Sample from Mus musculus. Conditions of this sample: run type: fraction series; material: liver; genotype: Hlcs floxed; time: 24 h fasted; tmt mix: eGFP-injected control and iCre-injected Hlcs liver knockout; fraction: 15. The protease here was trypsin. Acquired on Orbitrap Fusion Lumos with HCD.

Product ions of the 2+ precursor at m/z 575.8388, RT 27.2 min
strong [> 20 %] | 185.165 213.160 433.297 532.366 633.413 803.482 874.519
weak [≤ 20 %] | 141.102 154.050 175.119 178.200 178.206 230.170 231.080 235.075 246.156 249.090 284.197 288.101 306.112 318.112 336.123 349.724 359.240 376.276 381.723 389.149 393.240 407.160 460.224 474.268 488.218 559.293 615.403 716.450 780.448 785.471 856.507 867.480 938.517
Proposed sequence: VIASM(ox)TVGK(tmt)
Match probability: 99%
Modified residues: oxidation on M5 and a TMT 6/10/11-plex tag on K9 | Chemical formula: C47[13C]4H92N11[15N]O15S | Calculated mass: 1149.6630 Da | Matched intensity: 85% | Backbone bonds with an ion: 7 of 8 | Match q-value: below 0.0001 | From protein: AP-1 complex subunit beta-1 (Ap1b1, O35643) | Organism: Mus musculus
Fragment annotation: a2 at 185.165 | b2 at 213.160 | intact tag at 230.170 | internal M(ox)T-H2O at 231.080 | internal SM(ox) at 235.075 | internal M(ox)T at 249.090 | b3 at 284.197 | internal ASM(ox)-H2O at 288.101 | internal ASM(ox) at 306.112 | internal SM(ox)T-H2O at 318.112 | internal SM(ox)T at 336.123 | y1 at 376.276 | y5-H2O 2+ at 381.723 | internal ASM(ox)T at 407.160 | y2 at 433.297 | y3 at 532.366 | y4-H2O at 615.403 | y4 at 633.413 | y5-CH4SO at 716.450 | y5 at 780.448 | y6-CH4SO at 803.482 | y6 at 867.480 | y7-CH4SO at 874.519 | y7 at 938.517